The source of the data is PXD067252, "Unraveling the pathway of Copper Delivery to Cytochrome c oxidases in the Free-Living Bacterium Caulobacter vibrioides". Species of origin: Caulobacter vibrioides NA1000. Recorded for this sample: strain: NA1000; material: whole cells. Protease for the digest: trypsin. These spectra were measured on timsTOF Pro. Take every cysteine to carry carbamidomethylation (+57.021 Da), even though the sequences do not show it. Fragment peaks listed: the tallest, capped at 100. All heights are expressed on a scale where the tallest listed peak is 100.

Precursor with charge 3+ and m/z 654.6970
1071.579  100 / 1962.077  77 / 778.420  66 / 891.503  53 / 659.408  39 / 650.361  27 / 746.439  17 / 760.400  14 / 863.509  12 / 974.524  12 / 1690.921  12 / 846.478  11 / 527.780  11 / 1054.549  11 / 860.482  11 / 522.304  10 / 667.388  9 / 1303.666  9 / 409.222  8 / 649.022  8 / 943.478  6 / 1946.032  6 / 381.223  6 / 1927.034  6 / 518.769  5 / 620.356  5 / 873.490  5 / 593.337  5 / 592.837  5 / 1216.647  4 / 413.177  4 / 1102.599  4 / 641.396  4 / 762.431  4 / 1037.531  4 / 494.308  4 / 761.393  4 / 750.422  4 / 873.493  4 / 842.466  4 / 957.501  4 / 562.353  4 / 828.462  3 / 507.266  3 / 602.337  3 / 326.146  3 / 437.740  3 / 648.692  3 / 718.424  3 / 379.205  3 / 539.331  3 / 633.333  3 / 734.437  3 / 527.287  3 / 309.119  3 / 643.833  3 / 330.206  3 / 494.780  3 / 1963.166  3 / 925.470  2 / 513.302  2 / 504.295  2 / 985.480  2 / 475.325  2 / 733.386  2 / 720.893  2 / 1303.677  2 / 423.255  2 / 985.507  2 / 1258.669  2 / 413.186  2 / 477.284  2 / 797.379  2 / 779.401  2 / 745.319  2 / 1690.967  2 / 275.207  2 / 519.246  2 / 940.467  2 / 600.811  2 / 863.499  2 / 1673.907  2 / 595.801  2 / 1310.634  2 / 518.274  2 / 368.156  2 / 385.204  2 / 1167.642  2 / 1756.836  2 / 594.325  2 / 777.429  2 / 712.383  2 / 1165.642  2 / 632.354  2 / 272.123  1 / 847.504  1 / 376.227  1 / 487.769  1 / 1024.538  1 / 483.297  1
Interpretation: GTIHLQQLPNNSPSSLKK (secure, 99%)
PTMs: none
Elemental formula: C85H144N26O27
Monoisotopic mass: 1961.0694 Da
Error: -0.1 ppm
Share of listed intensity explained: 79%
Observed mass: 1961.069 Da
Residues whose order the peaks leave open: G1-I3, S15-L16
What each peak is: 1071.579 (y10) | 1962.077 (precursor) | 778.420 (b7) | 891.503 (b8) | 659.408 (y6) | 650.361 (b6) | 746.439 (y7) | 863.509 (a8) | 974.524 (y9) | 1690.921 (y15) | 527.780 (y10-NH3²⁺) | 1054.549 (y10-NH3) | 860.482 (y8) | 522.304 (b5) | 409.222 (b4) | 649.022 (precursor-NH3³⁺) | 381.223 (a4) | 593.337 (y11²⁺ iso1) | 592.837 (y11²⁺) | 1216.647 (b11) | 413.177 (internal PNNS) | 1102.599 (b10) | 641.396 (y6-H2O) | 494.308 (a5) | 761.393 (b7-NH3) | 750.422 (a7) | 873.493 (b8-H2O) | 842.466 (y8-H2O) | 957.501 (y9-NH3) | 562.353 (y5) | 507.266 (internal HLQQ) | 326.146 (internal PNN) | 437.740 (b8-NH3²⁺) | 648.692 (precursor-H2O³⁺) | 633.333 (b6-NH3) | 527.287 (y10-H2O²⁺) | 643.833 (b12-NH3²⁺) | 330.206 (y6²⁺) | 494.780 (b9²⁺) | 513.302 (internal PSSLK) | 504.295 (b5-H2O) | 475.325 (y4) | 720.893 (y13²⁺) | 1303.677 (b12) | 275.207 (y2) | 1673.907 (y15-NH3) | 1167.642 (y11-NH3) | 777.429 (y14²⁺) | 712.383 (y13-NH3²⁺) | 632.354 (b6-H2O) | 272.123 (internal SPS) | 487.769 (y9²⁺)